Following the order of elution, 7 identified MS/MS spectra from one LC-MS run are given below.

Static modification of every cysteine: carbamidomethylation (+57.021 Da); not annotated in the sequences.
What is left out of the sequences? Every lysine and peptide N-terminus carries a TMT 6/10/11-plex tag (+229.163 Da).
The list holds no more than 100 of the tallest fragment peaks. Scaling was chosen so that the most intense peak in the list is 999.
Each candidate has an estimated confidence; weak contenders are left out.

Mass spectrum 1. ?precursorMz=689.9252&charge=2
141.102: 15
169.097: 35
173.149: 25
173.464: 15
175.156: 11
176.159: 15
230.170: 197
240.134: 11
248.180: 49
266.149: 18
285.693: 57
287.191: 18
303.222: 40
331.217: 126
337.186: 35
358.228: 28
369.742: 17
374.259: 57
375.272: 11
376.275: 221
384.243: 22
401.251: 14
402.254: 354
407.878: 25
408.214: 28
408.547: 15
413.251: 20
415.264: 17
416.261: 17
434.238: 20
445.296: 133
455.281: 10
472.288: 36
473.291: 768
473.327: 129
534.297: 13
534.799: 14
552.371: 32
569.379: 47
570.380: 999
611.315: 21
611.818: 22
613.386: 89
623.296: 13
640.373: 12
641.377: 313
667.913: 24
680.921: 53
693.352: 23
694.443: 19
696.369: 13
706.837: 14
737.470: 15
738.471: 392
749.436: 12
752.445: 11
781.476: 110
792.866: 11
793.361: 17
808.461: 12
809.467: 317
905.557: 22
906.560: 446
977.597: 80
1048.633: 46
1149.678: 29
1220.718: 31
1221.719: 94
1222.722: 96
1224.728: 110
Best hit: TAAPAPAPPK
Probability: 0.99
Peak annotations:
- 141.102: internal AP-CO
- 169.097: internal AP
- 230.170: whole tag
- 240.134: internal AAP
- 266.149: internal PAP
- 303.222: a1
- 331.217: b1
- 337.186: internal APAP
- 369.742: y5++
- 374.259: a2
- 376.275: y1
- 384.243: b2-H2O
- 402.254: b2
- 434.238: internal PAPAP
- 445.296: a3
- 455.281: b3-H2O
- 473.291: b3
- 473.327: y2
- 552.371: y3-H2O
- 570.380: y3
- 613.386: a5
- 641.377: b5
- 680.921: parent-H2O++
- 738.471: y5
- 781.476: a7
- 809.467: b7
- 906.560: y7
- 977.597: y8
- 1048.633: y9

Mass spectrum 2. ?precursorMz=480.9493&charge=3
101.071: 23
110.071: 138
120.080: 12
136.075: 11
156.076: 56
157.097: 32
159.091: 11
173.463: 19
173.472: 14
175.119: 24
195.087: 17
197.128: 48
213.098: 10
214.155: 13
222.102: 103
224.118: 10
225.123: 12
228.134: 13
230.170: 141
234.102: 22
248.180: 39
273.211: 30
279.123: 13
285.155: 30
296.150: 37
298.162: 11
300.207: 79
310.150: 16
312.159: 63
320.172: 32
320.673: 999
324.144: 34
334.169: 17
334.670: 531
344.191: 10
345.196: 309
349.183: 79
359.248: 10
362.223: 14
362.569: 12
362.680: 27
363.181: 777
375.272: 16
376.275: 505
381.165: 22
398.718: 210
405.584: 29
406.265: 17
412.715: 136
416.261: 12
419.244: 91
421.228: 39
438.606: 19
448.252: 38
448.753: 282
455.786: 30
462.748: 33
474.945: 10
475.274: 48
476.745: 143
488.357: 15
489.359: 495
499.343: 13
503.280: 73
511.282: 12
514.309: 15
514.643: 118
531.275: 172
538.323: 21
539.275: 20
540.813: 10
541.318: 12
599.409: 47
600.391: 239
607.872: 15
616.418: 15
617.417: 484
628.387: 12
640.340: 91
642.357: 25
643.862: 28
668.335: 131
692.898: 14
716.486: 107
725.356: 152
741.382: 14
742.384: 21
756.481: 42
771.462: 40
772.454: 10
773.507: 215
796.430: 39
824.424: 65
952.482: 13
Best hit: DWHGVQLK
Probability: 0.99
Peak annotations:
- 101.071: imm Q
- 110.071: imm H
- 157.097: internal GV
- 159.091: imm W
- 195.087: internal HG
- 228.134: internal VQ
- 230.170: whole tag
- 285.155: internal GVQ
- 296.150: internal WH-CO
- 324.144: internal WH
- 334.670: b3++
- 345.196: b1
- 359.248: y1-NH3
- 363.181: b4++
- 376.275: y1
- 381.165: internal WHG
- 412.715: b5++
- 455.786: y6++
- 474.945: parent-H2O+++
- 475.274: parent-NH3+++
- 476.745: b6++
- 489.359: y2
- 503.280: a2
- 531.275: b2
- 599.409: y3-H2O
- 600.391: y3-NH3
- 617.417: y3
- 640.340: a3
- 668.335: b3
- 716.486: y4
- 725.356: b4
- 756.481: y5-NH3
- 773.507: y5
- 796.430: a5
- 824.424: b5
- 952.482: b6

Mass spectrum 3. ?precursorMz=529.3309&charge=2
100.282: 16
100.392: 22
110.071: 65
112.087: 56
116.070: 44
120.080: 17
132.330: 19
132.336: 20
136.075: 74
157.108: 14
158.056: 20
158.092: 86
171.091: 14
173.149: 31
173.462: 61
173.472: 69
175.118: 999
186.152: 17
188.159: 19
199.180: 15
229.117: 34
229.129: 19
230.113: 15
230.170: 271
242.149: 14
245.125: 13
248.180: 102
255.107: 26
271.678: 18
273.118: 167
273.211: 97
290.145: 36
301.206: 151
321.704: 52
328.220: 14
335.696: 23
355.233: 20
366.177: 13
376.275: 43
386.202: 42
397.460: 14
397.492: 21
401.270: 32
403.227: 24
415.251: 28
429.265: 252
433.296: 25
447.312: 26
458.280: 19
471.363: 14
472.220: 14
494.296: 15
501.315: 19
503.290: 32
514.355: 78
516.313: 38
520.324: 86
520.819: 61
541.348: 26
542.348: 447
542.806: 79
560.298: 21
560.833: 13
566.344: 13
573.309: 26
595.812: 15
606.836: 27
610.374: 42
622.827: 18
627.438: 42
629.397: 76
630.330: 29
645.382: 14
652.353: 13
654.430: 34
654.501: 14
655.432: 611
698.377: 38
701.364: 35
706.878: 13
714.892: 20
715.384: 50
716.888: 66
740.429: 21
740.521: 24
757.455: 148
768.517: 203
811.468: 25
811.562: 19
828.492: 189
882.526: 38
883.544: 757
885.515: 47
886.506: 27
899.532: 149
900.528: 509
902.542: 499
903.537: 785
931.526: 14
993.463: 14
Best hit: AQLLIDR
Probability: 0.99
Peak annotations:
- 112.087: imm R-NH3
- 157.108: y1-H2O
- 158.092: y1-NH3
- 175.118: y1
- 229.117: internal ID
- 230.170: whole tag
- 242.149: internal QL
- 273.118: y2-NH3
- 273.211: a1
- 290.145: y2
- 301.206: b1
- 355.233: internal QLL
- 386.202: y3-NH3
- 401.270: a2
- 403.227: y3
- 429.265: b2
- 514.355: a3
- 516.313: y4
- 520.324: parent-H2O++
- 520.819: parent-NH3++
- 542.348: b3
- 627.438: a4
- 629.397: y5
- 655.432: b4
- 740.429: y6-NH3
- 740.521: a5
- 757.455: y6
- 768.517: b5
- 883.544: b6

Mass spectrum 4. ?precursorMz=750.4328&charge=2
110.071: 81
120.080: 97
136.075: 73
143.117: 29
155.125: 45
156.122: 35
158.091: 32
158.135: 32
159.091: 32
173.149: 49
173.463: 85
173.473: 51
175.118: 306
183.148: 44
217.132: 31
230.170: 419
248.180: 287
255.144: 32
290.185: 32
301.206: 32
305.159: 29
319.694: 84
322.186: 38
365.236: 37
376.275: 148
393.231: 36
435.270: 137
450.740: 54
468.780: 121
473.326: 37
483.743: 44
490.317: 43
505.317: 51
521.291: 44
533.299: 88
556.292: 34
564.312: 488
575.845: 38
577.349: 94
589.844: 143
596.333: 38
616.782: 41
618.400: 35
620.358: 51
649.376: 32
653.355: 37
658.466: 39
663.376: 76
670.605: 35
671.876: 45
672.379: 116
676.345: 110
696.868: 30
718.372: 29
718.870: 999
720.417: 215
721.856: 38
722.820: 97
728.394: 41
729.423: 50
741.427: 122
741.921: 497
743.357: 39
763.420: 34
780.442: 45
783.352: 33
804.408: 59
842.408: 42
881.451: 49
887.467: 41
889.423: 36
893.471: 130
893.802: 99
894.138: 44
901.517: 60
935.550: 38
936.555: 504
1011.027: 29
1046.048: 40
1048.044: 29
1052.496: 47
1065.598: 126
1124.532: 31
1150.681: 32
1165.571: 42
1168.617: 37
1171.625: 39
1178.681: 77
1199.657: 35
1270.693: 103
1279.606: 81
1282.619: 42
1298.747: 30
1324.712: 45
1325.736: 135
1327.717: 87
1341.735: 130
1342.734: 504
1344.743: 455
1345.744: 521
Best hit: AKYDELFR
Probability: 0.99
Peak annotations:
- 120.080: imm F
- 136.075: imm Y
- 158.091: y1-NH3
- 175.118: y1
- 230.170: whole tag
- 301.206: b1
- 305.159: y2-NH3
- 322.186: y2
- 435.270: y3
- 468.780: b4++
- 533.299: b5++
- 564.312: y4
- 589.844: b6++
- 658.466: b2
- 663.376: b7++
- 741.427: parent-H2O++
- 741.921: parent-NH3++
- 842.408: y6
- 936.555: b4
- 1065.598: b5
- 1150.681: a6
- 1178.681: b6
- 1199.657: y7
- 1325.736: b7

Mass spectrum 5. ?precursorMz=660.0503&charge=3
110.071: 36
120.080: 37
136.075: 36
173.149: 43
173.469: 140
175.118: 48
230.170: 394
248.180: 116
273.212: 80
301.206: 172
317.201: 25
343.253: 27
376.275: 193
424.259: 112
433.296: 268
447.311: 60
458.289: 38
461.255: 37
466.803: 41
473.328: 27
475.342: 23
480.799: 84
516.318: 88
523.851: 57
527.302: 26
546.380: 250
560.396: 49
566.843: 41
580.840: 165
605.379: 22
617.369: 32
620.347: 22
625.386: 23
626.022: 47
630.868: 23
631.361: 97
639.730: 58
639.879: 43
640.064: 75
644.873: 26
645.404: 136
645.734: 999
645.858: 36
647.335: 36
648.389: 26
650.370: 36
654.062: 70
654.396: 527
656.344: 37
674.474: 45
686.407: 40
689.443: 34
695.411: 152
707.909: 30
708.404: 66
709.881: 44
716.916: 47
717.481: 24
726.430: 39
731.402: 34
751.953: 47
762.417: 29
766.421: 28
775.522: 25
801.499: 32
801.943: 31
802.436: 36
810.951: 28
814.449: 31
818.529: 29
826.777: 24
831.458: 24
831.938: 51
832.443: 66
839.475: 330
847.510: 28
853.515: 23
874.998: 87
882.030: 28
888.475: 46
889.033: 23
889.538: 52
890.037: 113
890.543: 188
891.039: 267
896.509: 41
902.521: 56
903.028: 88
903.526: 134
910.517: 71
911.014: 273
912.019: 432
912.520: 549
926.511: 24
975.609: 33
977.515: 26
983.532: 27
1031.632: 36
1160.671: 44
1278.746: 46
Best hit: APEEFEKELAK
Probability: 0.90
Peak annotations:
- 120.080: imm F
- 230.170: whole tag
- 273.212: a1
- 301.206: b1
- 376.275: y1
- 447.311: y2
- 523.851: y5++
- 527.302: b3
- 560.396: y3
- 656.344: b4
- 689.443: y4
- 709.881: b8++
- 726.430: y8++
- 766.421: b9++
- 801.943: b10++
- 839.475: y10++

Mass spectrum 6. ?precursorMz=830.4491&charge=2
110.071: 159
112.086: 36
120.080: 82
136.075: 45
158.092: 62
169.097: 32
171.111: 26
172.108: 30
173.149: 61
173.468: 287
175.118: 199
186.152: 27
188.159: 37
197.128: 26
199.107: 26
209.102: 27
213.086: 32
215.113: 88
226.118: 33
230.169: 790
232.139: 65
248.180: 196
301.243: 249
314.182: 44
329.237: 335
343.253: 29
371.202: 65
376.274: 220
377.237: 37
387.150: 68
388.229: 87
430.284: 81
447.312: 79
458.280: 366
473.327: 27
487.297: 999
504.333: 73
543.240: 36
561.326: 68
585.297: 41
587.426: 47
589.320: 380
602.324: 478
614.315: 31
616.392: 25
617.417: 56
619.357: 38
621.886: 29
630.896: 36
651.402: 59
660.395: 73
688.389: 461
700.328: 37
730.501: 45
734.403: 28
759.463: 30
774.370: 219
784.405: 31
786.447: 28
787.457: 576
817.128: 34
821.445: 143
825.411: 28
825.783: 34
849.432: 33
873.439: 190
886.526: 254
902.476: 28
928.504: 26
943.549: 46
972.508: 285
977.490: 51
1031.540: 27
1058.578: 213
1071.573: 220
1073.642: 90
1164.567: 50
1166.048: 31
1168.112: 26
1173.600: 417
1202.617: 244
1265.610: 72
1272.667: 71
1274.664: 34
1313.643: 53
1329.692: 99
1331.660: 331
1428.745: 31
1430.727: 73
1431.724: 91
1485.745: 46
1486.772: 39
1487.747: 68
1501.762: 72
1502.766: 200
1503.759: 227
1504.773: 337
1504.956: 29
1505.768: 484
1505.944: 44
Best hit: VEMVVVGDDVGVGR
Probability: 0.99
Peak annotations:
- 112.086: imm R-NH3
- 158.092: y1-NH3
- 175.118: y1
- 215.113: y2-NH3
- 230.169: whole tag
- 232.139: y2
- 301.243: a1
- 314.182: y3-NH3
- 329.237: b1
- 371.202: y4-NH3
- 387.150: internal VGDD
- 388.229: y4
- 430.284: a2
- 458.280: b2
- 487.297: y5
- 561.326: a3
- 585.297: y6-NH3
- 589.320: b3
- 602.324: y6
- 660.395: a4
- 688.389: b4
- 700.328: y7-NH3
- 759.463: a5
- 774.370: y8
- 787.457: b5
- 821.445: parent-H2O++
- 873.439: y9
- 886.526: b6
- 943.549: b7
- 972.508: y10
- 1058.578: b8
- 1071.573: y11
- 1173.600: b9
- 1202.617: y12
- 1272.667: b10
- 1313.643: y13-H2O
- 1329.692: b11
- 1331.660: y13
- 1428.745: b12

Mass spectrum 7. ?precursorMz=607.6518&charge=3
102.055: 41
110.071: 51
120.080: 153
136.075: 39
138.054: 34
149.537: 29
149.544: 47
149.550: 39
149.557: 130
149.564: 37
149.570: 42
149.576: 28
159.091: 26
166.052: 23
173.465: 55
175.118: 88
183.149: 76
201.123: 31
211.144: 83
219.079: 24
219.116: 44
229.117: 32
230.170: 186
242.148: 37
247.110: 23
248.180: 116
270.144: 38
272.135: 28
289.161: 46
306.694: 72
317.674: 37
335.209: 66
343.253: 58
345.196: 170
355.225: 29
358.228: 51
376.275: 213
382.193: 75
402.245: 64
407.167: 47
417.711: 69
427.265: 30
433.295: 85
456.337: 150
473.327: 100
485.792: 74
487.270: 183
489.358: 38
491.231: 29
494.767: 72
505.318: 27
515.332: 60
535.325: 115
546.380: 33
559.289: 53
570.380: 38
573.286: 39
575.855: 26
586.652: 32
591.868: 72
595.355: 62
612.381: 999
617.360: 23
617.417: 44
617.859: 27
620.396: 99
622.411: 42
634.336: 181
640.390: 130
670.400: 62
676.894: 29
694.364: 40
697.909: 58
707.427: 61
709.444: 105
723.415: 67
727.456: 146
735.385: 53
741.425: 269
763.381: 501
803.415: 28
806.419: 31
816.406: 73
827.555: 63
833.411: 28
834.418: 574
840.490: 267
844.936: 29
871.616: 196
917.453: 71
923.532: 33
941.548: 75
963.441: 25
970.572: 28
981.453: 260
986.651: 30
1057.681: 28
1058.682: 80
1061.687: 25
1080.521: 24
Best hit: QEFEAM[Oxidation]VEPLLNR
Probability: 0.99
Peak annotations:
- 102.055: imm E
- 120.080: imm F
- 175.118: y1
- 183.149: internal PL-CO
- 201.123: internal VE-CO
- 211.144: internal PL
- 219.079: internal AM[Oxidation]
- 219.116: internal M[Oxidation]V-CO
- 229.117: internal VE
- 230.170: whole tag
- 247.110: internal M[Oxidation]V
- 272.135: y2-NH3
- 289.161: y2
- 306.694: y5++
- 358.228: b1
- 402.245: y3
- 487.270: b2
- 515.332: y4
- 595.355: y5-NH3
- 612.381: y5
- 634.336: b3
- 723.415: y6-H2O
- 735.385: a4
- 741.425: y6
- 763.381: b4
- 806.419: a5
- 816.406: b5-H2O
- 834.418: b5
- 840.490: y7
- 917.453: b6-CH4SO
- 923.532: y8-CH4SO
- 963.441: b6-H2O
- 981.453: b6
- 1080.521: b7

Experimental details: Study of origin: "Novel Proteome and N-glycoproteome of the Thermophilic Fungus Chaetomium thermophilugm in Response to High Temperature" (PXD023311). Source organism: Thermochaetoides thermophila. Sample conditions: strain: CGMCC 3.17990; material: mycelium; medium: CCM medium; time: 3 days growth; temperature: 30, 50 and 55 °C mixed in one TMT set; fraction: 11. Protease used: trypsin. Peptides were fragmented with HCD and the spectra were recorded on Q Exactive Plus.